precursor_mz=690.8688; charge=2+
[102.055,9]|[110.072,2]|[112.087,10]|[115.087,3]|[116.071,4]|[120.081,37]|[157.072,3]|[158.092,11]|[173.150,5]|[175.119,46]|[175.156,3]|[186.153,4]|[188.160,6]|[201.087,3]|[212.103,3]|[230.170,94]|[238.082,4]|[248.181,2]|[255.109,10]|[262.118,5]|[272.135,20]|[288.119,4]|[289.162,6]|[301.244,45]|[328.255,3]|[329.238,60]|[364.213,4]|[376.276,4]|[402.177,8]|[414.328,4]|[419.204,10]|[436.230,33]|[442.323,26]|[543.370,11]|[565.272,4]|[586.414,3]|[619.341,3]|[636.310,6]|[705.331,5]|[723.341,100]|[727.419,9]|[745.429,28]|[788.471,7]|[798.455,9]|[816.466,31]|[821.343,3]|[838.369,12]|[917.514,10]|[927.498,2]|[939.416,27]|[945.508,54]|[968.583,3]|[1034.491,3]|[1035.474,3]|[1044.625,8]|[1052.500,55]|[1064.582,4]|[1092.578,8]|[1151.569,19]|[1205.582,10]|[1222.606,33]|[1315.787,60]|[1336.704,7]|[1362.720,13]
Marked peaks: 102.055 (immonium E); 112.087 (immonium R-NH3); 120.081 (immonium F); 158.092 (y1-NH3); 175.119 (y1); 201.087 (int AE); 230.170 (tag ion); 262.118 (int FN); 272.135 (y2-NH3); 288.119 (int SAE); 289.162 (y2); 301.244 (a1); 329.238 (b1); 414.328 (a2); 419.204 (y3-NH3); 436.230 (y3); 442.323 (b2); 543.370 (b3); 565.272 (y4); 636.310 (y5); 705.331 (y6-H2O); 723.341 (y6); 727.419 (b5-H2O); 745.429 (b5); 788.471 (a6); 798.455 (b6-H2O); 816.466 (b6); 821.343 (y7-NH3); 838.369 (y7); 917.514 (a7); 927.498 (b7-H2O); 939.416 (y8); 945.508 (b7); 1034.491 (y9-H2O); 1035.474 (y9-NH3); 1052.500 (y9); 1064.582 (a8); 1092.578 (b8)
Call: [TMT6plex]-VLTDSAEFNR (prob. 99%)
Modified residues: a TMT 6/10/11-plex tag on the N-terminus
Theoretical neutral mass: 1379.7248 Da
Error: -1.3 ppm
Backbone bonds with an ion: 9 of 9
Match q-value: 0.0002
Source protein: DNA repair protein RadA (radA, A0A6G4IW38)
Residues: 70-79

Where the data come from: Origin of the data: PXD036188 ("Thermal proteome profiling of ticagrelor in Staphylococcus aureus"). The biological material was derived from Staphylococcus aureus. Conditions of this sample: tmt mix: ticagrelor doses and temperatures (2D thermal proteome profiling). Enzyme: trypsin. Note that the instrument was Q Exactive.